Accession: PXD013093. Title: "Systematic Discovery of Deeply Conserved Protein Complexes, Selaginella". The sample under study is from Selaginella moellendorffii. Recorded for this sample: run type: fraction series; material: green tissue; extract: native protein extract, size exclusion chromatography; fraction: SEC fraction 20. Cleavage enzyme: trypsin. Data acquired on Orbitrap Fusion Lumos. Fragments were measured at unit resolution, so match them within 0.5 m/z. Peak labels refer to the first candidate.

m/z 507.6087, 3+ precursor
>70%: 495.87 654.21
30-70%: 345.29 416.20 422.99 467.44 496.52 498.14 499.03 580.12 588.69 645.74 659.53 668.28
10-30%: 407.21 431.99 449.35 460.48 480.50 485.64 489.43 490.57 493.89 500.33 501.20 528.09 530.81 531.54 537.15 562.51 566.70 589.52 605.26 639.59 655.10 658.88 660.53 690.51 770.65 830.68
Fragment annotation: 345.29 y3 | 531.54 y5 | 659.53 y7 | 416.20 y9 2+ | 480.50 y10 2+ | 537.15 y11 2+ | 668.28 y13 2+ | 449.35 b4 | 562.51 b5 | 690.51 b6 | 431.99 b8 2+ | 467.44 b9 2+ | 495.87 b10 2+ | 645.74 b13 2+ | 422.99 b8-H2O 2+ | 580.12 b12-H2O 2+ | 588.69 y6 or b12 2+ | 660.53 y7 M+1
ID: GEYVLQTAAGSVLGR
Confidence in the match: almost certain
Modifications: none | Molecular formula: C66H109N19O22 | Monoisotopic mass: 1519.7995 Da | Intensity explained: 54% | Observed mass: 1519.804 Da | Residues the ladder does not order: G1-E2, Y3-V4, T7-A8, S11-V12, G14-R15